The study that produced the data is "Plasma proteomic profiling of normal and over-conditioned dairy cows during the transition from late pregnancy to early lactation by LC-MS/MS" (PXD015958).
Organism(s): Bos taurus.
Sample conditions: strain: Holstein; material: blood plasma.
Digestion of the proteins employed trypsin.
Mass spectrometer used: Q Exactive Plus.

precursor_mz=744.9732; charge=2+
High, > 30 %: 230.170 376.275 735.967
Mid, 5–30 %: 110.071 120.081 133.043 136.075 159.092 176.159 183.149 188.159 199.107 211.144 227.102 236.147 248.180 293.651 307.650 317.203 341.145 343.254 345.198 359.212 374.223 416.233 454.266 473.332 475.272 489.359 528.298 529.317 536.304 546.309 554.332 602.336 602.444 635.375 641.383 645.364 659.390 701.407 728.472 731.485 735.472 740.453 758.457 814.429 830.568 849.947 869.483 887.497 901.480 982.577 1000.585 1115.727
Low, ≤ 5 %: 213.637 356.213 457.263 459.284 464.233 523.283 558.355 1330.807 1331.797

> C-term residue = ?
That is lysine (K).

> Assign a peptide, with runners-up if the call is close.
[+229.1629]-ISQTVEILK[+229.1629] [very high]

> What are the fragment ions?
230.17 -> intact tag, 343.25 -> b1, 376.28 -> y1, 489.36 -> y2, 602.44 -> y3, 641.38 -> b4-18, 659.39 -> b4, 731.49 -> y4, 735.97 -> parent-18(2+), 740.45 -> b5-18, 758.46 -> b5, 869.48 -> b6-18, 887.50 -> b6, 982.58 -> b7-18, 1000.59 -> b7

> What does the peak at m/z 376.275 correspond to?
The peak at m/z 376.275 belongs to y1, i.e. the last residue (K), charge 1+.